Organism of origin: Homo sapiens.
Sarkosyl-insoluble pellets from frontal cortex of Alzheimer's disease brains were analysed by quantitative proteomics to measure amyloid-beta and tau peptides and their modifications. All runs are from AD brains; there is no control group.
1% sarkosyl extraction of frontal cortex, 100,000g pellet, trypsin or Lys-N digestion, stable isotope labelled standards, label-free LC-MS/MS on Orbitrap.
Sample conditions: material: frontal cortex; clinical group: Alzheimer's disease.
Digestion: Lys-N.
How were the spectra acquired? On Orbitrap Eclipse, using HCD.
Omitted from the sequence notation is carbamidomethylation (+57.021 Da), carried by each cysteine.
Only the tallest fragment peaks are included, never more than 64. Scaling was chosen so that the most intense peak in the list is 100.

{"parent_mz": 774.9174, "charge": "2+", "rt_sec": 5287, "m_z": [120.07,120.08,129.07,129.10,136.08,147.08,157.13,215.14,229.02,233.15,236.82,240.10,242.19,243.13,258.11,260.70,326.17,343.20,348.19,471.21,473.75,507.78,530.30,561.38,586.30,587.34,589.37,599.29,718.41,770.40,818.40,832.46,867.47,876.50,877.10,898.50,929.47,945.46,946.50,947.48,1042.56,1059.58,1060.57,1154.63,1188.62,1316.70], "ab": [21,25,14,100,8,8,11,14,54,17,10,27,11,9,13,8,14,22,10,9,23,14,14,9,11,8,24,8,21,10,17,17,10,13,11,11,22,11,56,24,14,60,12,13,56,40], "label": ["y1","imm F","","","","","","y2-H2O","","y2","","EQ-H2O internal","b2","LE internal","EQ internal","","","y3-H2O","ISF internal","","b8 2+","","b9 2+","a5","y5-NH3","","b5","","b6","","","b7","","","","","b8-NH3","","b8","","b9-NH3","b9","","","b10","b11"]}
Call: KISFLENNLEQLT (confidence 99%)
Mods: none; Formula: C69H113N17O23; Calculated mass: 1547.8195 Da; Mass error: +0.5 ppm; Intensity explained: 57%; Bonds covered: 9 of 12; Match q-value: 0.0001; Precursor neutral mass: 1547.820 Da